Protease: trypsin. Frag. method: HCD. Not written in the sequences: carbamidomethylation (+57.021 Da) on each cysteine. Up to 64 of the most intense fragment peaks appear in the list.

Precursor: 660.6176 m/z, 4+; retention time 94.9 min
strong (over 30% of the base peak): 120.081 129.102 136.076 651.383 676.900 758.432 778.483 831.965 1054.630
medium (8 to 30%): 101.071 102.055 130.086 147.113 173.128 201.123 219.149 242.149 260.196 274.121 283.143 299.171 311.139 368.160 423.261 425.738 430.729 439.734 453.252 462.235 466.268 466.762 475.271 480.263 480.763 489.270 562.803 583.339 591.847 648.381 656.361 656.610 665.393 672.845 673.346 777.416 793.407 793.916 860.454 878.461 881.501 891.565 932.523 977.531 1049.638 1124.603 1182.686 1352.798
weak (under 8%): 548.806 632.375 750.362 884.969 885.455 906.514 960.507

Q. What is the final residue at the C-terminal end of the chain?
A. That is lysine (K).

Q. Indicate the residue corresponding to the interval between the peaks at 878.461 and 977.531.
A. The separation is 99.070, consistent with valine (V) at residue mass 99.068.

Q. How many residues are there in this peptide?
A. 21 residues in total.

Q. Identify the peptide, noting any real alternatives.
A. {"KVKYEETVFYGLQYILNKYLK": 0.99}

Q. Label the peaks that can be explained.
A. 101.07 immonium Q, 102.06 immonium E, 120.08 immonium F, 129.10 y1-H2O, 130.09 y1-NH3, 136.08 immonium Y, 147.11 y1, 173.13 TV-CO internal, 201.12 TV internal, 242.15 LQ internal, 260.20 y2, 283.14 FY-CO internal, 299.17 GLQ internal, 311.14 FY internal, 368.16 FYG internal, 423.26 y3, 430.73 b7-H2O^2, 439.73 b7^2, 462.24 YGLQ internal, 480.26 b8-H2O^2, 480.76 b8-H2O^2 M+1, 489.27 b8^2, 562.80 b9^2, 583.34 y9-NH3^2, 591.85 y9^2, 656.36 precursor-NH3^4, 656.61 precursor-NH3^4 M+1, 665.39 y5, 672.85 b11^2, 673.35 b11^2 M+1, 676.90 y11^2, 758.43 y12^2, 777.42 b6, 778.48 y6, 831.97 y13^2, 860.45 b7-H2O, 878.46 b7, 881.50 y14^2, 891.57 y7, 960.51 b8-NH3, 977.53 b8, 1054.63 y8, 1124.60 b9, 1182.69 y9, 1352.80 y11

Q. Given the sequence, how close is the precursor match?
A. The error is +0.1 ppm relative to the theoretical m/z of 660.6175.